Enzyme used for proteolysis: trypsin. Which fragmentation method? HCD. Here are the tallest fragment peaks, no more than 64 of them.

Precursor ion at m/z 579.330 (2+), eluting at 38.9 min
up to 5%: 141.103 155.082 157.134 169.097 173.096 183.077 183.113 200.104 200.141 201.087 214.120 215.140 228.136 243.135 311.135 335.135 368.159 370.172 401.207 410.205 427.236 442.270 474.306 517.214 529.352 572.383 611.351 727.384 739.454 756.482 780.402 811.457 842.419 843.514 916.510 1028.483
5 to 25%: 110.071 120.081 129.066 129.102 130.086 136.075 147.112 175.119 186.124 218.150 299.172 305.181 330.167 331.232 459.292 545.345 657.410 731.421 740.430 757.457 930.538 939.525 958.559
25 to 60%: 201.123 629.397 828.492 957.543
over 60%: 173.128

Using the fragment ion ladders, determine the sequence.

Given a precursor m/z of 579.330 and a charge of 2+, the neutral mass equals 1156.645 Da.

The y-ion series, read from the C-terminus, with a start of 19.018 (water plus a proton):
y1 147.112: +128.094 = K
y2 218.150: +71.038 = A
y3 331.232: +113.082 = L/I
y4 459.292: +128.060 = Q
y5 572.383: +113.091 = L/I
y6 629.397: +57.014 = G
y7 757.457: +128.060 = Q
y8 828.492: +71.035 = A
y9 957.543: +129.051 = E
Delta (MH+ - last y): 200.11 = possibly L/I + S, or T + V

b ions, from the N-terminus, starting at a proton (1.007):
b2 201.123: +200.116 = possibly L/I + S, or T + V
b3 330.167: +129.044 = E
b4 401.207: +71.040 = A

Together the steps give (200.116 Da)EAQGLQLAK, with each open stretch written as its mass. Each L may be isoleucine.

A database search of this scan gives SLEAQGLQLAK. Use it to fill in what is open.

The gap of 200.116 is SL, calculated 200.116.
The peptide's calculated mass is 1156.645 Da.

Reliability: secure
Fragment annotation: 173.128: a2, 201.123: b2, 957.543: y9, 828.492: y8, 629.397: y6, 757.457: y7, 147.112: y1, 740.430: y7-NH3, 129.102: y1-H2O, 330.167: b3, 459.292: y4, 218.150: y2, 130.086: y1-NH3, 939.525: y9-H2O, 331.232: y3, 299.172: internal QGL, 183.077: internal EA-H2O, 442.270: y4-NH3, 811.457: y8-NH3, 572.383: y5, 201.087: internal EA, 401.207: b4, 243.135: internal LE, 200.104: internal AQ, 200.141: y2-H2O, 215.140: internal LE-CO, 183.113: b2-H2O